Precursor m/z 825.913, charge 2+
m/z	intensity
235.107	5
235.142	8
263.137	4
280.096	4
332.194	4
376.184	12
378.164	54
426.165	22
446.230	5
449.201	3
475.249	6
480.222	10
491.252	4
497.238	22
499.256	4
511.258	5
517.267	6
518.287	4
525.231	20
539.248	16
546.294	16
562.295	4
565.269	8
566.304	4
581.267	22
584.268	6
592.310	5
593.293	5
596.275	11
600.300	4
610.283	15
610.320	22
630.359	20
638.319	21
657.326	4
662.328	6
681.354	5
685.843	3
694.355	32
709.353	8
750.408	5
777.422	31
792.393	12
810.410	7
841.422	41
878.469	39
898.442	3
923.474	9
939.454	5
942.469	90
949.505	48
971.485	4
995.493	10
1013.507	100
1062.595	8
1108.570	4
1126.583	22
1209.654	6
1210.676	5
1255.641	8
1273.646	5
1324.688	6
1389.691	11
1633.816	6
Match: VYDFLATFLTTGM[Oxidation]R (99%)
Modified residues: oxidation on M13; Matched intensity: 81%; Neutral mass: 1649.811 Da; Residues the ladder does not order: V1-Y2, T11-R14
Annotation:
a2: 235.142
b2: 263.137
FLA internal: 332.194
DFL internal: 376.184
b3: 378.164
YDF internal: 426.165
y4: 480.222
a4: 497.238
b4: 525.231
YDFL internal: 539.248
y5: 581.267
a5: 610.320
y6-CH4SO: 630.359
b5: 638.319
a6: 681.354
y12-H2O++: 685.843
y6: 694.355
b6: 709.353
y7-CH4SO: 777.422
b7-H2O: 792.393
b7: 810.410
y7: 841.422
y8-CH4SO: 878.469
b8-H2O: 939.454
y8: 942.469
y9-CH4SO: 949.505
y9-H2O: 995.493
y9: 1013.507
y10-CH4SO: 1062.595
y10-H2O: 1108.570
y10: 1126.583
y11-CH4SO: 1209.654
y11-H2O: 1255.641
y11: 1273.646
y12-CH4SO: 1324.688

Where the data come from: Cleaved with trypsin. Source instrument: timsTOF Pro.